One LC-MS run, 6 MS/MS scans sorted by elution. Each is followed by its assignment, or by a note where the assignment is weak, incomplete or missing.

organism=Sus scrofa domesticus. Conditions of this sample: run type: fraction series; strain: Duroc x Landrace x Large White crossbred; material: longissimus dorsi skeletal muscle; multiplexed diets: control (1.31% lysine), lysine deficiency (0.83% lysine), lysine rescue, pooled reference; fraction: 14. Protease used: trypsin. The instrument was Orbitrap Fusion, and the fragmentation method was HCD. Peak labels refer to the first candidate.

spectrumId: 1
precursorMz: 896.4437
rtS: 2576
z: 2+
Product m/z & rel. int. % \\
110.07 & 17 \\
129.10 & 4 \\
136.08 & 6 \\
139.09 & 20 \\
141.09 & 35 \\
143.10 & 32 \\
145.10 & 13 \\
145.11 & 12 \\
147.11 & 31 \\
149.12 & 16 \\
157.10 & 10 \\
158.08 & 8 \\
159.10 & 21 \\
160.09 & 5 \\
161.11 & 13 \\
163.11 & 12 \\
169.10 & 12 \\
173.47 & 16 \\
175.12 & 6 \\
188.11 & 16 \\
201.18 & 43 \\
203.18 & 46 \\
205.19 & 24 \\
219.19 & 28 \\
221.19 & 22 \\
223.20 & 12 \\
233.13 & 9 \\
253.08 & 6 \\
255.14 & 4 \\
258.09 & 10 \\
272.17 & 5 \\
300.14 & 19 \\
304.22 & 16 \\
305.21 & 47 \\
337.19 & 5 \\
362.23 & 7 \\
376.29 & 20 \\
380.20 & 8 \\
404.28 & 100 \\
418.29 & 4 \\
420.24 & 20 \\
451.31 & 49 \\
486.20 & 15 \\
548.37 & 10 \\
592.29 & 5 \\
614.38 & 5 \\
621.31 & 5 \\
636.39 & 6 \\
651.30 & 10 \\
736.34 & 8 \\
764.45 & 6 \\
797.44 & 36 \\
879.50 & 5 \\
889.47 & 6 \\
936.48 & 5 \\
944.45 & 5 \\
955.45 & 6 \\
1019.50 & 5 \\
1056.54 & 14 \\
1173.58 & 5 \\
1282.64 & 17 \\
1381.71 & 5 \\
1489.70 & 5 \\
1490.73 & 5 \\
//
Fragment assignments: 175.12 y1 +R, 272.17 y2 +P, 1056.54 y8, 420.24 b1 +[+304.2054]-D, 621.31 b3 +SN, 736.34 b4 +N[+0.9840], 255.14 y2-NH3, 110.07 imm H
Peptide matches:
1) [+304.2054]-DSNN[+0.9840]LC[+57.0215]LHFNPR	unlikely, 15%
2) [+304.2054]-DSNNLC[+57.0215]LHFNPR as its M+1 isotope	unlikely, 10%

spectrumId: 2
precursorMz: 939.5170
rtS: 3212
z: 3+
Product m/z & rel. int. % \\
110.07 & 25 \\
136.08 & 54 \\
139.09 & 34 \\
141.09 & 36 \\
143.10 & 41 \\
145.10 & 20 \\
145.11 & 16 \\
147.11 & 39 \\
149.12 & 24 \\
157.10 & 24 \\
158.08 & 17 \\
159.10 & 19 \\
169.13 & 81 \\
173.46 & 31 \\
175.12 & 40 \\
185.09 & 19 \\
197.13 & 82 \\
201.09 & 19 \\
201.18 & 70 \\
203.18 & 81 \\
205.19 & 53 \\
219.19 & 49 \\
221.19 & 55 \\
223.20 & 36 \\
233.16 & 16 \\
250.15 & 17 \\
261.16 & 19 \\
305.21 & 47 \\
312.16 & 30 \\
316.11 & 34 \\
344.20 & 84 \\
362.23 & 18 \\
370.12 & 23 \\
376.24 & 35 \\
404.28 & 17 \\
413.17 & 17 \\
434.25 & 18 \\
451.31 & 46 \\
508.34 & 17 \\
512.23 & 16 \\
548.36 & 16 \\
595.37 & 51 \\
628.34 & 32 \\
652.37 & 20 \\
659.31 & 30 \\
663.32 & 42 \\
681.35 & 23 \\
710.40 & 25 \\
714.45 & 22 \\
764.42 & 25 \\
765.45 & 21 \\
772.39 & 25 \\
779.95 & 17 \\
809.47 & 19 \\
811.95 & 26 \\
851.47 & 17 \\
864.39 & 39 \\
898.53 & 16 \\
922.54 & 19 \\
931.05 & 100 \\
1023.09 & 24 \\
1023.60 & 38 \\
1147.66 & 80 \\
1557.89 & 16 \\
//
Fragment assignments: 451.31 y1 +K[+304.2054], 508.34 y2 +G, 595.37 y3 +S, 710.40 y4 +D, 809.47 y5 +V, 922.54 y6 +I, 1147.66 y8 +PQ, 931.05 y12++, 1023.09 y14++ +PS, 201.09 b2 +AE, 316.11 b3 +D, 413.17 b4 +P, 512.23 b5 +V, 659.31 b6 +F, 772.39 b7 +L, 312.16 int. DPV, 344.20 int. PVF, 714.45 int. PPSK[+304.2054], 898.53 int. PSPPSK[+304.2054], 1023.60 y14++ isotope
Peptide matches:
1) AEDPVFLPSPPSK[+304.2054]PQIVDSGK[+304.2054]	confident, 99%
Chemical formula: C114[13C]14H206N30[15N]2O38; Explained intensity: 33%; Bonds covered: 14 of 20; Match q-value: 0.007

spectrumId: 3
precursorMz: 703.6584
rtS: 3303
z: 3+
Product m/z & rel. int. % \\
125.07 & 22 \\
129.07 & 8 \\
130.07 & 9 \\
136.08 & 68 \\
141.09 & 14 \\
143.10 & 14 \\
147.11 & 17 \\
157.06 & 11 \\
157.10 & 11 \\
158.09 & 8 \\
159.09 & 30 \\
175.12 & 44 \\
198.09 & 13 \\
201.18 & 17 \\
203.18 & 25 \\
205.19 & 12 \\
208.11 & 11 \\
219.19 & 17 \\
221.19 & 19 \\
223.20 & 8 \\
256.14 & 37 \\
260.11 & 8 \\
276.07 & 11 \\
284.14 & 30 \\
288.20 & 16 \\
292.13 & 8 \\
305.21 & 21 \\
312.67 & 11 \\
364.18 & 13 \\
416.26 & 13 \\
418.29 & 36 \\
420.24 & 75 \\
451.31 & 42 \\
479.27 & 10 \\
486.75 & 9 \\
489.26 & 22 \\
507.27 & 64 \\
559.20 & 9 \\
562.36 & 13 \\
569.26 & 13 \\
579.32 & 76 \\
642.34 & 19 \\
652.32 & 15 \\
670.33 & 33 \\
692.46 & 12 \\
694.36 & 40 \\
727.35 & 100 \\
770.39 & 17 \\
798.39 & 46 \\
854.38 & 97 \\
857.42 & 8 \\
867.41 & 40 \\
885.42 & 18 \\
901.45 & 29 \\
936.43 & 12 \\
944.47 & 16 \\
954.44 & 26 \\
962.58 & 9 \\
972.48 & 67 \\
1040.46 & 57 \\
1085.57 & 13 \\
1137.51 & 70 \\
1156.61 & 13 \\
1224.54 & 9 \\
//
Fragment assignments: 175.12 y1 +R, 288.20 y2 +L, 416.26 y3 +Q, 579.32 y4 +Y, 694.36 y5 +D, 854.38 y6 +C[+57.0215], 1040.46 y7 +W, 1137.51 y8 +P, 569.26 y8++, 1224.54 y9 +S, 420.24 b1 +[+304.2054]-D, 507.27 b2 +S, 670.33 b3 +Y, 727.35 b4 +G, 798.39 b5 +A, 885.42 b6 +S, 158.09 y1-NH3, 489.26 b2-H2O, 652.32 b3-H2O, 867.41 b6-H2O, 954.44 b7-H2O, 479.27 a2, 642.34 a3, 770.39 a5, 129.07 int. GA, 256.14 int. PW-CO, 276.07 int. C[+57.0215]D, 284.14 int. PW, 292.13 int. YQ, 559.20 int. PWC[+57.0215]D, 136.08 imm Y, 159.09 imm W
Peptide matches:
1) [+304.2054]-DSYGASSPWC[+57.0215]DYQLR	confident, 99%
Chemical formula: C85[13C]7H133N24[15N]O30S; Explained intensity: 67%; Bonds covered: 14 of 14; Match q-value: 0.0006

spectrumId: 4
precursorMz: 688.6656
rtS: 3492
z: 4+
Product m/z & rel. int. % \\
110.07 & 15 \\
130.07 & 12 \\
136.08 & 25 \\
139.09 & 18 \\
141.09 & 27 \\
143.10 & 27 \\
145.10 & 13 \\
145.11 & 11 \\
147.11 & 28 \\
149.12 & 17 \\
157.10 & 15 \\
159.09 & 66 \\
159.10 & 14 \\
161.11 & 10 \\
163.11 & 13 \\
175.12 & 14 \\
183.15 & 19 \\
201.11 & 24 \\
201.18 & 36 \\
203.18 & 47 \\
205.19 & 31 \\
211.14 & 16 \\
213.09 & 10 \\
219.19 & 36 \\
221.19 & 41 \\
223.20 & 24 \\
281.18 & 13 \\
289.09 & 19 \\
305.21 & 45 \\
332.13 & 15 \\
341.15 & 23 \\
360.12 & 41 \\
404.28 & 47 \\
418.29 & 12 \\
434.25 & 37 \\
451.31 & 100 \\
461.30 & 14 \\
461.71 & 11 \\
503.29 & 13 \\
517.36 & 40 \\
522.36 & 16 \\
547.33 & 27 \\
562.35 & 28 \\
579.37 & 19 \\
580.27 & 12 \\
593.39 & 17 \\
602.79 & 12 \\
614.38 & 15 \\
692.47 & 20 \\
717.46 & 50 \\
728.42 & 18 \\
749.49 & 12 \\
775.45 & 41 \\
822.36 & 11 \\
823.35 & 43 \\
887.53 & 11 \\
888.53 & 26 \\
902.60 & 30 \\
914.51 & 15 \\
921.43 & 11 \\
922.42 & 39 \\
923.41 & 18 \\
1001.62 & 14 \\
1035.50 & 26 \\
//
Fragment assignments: 451.31 y1 +K[+304.2054], 579.37 y2 +Q, 692.47 y3 +I, 749.49 y4 +G, 434.25 b1 +[+304.2054]-E, 547.33 b2 +I, 775.45 b4 +ID, 888.53 b5 +L, 1001.62 b6 +I, 717.46 b7++ +K[+304.2054], 887.53 b10++ +PDQ, 562.35 y2-NH3, 341.15 int. PDQ
Peptide matches:
1) [+304.2054]-EIIDLIK[+304.2054]PDQVEGIQK[+304.2054] as its M+1 isotope	confident, 99%
Chemical formula: C103[13C]21H212N29[15N]3O36; Explained intensity: 26%; Bonds covered: 11 of 15; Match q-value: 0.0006

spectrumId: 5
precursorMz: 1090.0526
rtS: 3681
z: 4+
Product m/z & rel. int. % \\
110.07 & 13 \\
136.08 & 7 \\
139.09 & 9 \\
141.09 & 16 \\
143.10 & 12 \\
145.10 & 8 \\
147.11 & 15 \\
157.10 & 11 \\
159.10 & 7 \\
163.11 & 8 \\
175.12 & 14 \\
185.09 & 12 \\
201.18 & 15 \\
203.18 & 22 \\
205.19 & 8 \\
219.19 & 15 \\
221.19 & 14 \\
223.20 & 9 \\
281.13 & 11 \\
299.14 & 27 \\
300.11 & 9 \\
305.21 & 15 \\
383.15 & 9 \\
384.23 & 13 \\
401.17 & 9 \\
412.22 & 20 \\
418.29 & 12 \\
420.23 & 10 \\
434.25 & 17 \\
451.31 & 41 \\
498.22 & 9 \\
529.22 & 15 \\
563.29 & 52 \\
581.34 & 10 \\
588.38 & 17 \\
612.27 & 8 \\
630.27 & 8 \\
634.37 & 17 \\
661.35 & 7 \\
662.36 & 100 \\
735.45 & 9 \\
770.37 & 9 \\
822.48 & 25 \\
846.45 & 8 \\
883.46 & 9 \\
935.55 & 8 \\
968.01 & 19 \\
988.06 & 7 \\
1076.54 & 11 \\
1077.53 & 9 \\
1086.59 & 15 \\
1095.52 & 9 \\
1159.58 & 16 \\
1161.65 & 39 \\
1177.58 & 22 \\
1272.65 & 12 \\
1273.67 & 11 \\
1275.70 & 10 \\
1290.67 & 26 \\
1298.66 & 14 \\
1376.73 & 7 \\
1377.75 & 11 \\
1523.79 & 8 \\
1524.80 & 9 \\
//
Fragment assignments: 451.31 y1 +K[+304.2054], 588.38 y2 +H, 735.45 y3 +F, 822.48 y4 +S, 935.55 y5 +I, 1161.65 y7 +PE, 581.34 y7++, 1275.70 y8 +N, 1376.73 y9 +T, 1523.79 y10 +F, 968.01 y14++, 434.25 b1 +[+304.2054]-E, 563.29 b2 +E, 662.36 b3 +V, 846.45 b5 +PS, 1076.54 b7 +TE, 1177.58 b8 +T, 1290.67 b9 +L, 1159.58 b8-H2O, 1272.65 b9-H2O, 634.37 a3, 157.10 int. PS-CO, 185.09 int. PS, 281.13 int. PSN-H2O, 299.14 int. PSN, 300.11 int. PSD, 401.17 int. PSDT, 412.22 int. QSVP, 529.22 int. PSDTQ, 110.07 imm H, 1377.75 y9 isotope, 1524.80 y10 isotope
Peptide matches:
1) [+304.2054]-EEVPSTETLPSDTQTTSQSVPSNIFTNPEISFHK[+304.2054] as its M+1 isotope	probable, 95%
Chemical formula: C176[13C]14H299N47[15N]2O67; Explained intensity: 64%; Bonds covered: 17 of 33; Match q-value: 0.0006

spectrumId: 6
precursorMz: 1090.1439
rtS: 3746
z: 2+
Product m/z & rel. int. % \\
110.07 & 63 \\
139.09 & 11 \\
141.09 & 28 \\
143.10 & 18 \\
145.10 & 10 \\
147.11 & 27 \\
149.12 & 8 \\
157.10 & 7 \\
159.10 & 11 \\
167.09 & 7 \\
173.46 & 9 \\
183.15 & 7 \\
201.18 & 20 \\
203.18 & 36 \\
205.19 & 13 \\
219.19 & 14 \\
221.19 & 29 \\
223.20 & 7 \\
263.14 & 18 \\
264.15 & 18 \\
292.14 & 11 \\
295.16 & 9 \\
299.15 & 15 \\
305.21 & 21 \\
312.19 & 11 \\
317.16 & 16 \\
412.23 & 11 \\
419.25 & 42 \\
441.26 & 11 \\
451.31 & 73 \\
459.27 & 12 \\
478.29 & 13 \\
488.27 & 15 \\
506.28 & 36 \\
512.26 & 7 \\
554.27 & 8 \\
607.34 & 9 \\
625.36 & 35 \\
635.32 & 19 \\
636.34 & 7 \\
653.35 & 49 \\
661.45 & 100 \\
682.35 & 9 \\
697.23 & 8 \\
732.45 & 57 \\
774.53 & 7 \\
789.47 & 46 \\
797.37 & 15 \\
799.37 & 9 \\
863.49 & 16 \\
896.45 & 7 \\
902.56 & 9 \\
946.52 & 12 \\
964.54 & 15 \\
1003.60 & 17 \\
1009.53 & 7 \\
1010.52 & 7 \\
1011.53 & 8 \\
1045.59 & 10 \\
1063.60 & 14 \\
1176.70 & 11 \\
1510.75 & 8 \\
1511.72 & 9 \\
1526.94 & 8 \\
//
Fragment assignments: 451.31 y1 +K[+304.2054], 732.45 y4 +PPS, 789.47 y5 +G, 902.56 y6 +L, 1003.60 y7 +T, 1526.94 y12, 419.25 b1 +[+304.2054]-N, 506.28 b2 +S, 653.35 b3 +F, 863.49 b5 +PI, 964.54 b6 +T, 1063.60 b7 +V, 488.27 b2-H2O, 946.52 b6-H2O, 1045.59 b7-H2O, 478.29 a2, 625.36 a3
Peptide matches:
1) [+304.2054]-NSFPITVITLGPPSK[+304.2054]	confident, 99%
Chemical formula: C87[13C]14H167N23[15N]2O27; Explained intensity: 39%; Bonds covered: 11 of 14; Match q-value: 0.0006